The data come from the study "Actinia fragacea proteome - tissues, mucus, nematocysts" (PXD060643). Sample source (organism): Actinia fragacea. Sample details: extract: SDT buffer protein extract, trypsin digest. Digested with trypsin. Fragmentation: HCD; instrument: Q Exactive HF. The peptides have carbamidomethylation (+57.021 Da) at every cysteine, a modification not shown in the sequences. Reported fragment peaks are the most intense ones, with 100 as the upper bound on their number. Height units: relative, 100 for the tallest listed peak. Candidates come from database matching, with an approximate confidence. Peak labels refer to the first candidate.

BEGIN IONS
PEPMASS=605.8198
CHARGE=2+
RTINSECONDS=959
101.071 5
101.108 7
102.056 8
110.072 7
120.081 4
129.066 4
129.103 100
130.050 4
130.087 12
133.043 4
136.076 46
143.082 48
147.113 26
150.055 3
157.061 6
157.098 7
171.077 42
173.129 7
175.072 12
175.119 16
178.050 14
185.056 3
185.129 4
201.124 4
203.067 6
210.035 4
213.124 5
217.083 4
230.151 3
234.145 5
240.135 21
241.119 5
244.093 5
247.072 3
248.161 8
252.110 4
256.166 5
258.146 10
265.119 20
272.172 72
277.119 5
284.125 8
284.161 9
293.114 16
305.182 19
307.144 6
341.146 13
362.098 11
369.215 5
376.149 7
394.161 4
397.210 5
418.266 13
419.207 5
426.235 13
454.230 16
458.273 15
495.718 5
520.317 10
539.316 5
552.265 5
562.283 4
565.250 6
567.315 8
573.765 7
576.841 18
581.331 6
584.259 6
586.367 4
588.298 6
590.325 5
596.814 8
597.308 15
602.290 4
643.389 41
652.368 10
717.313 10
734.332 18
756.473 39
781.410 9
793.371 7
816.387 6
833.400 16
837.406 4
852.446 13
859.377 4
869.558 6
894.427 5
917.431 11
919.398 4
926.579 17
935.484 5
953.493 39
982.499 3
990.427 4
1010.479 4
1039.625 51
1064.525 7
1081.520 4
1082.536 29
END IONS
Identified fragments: 147.113 y1 +K; 248.161 y2 +T; 305.182 y3 +G; 418.266 y4 +L; 581.331 y5 +Y; 652.368 y6 +A; 781.410 y7 +E; 852.446 y8 +A; 953.493 y9 +T; 1082.536 y10 +E; 258.146 b2 +KE; 793.371 b7; 1064.525 b10 +LGT; 129.103 y1-H2O; 130.087 y1-NH3; 935.484 y9-H2O; 240.135 b2-H2O; 241.119 b2-NH3; 307.144 b6-NH3²⁺; 101.108 a1; 230.151 a2; 596.814 precursor-H2O²⁺; 597.308 precursor-NH3²⁺; 102.056 Imm-E; 136.076 Imm-Y
Best candidate: KETAEAYLGTK
Probability correct: 99%
Molecular formula: C53H87N13O19
Mass error: +0.8 ppm
Explained intensity: 35%
Cleavages seen: 10 of 10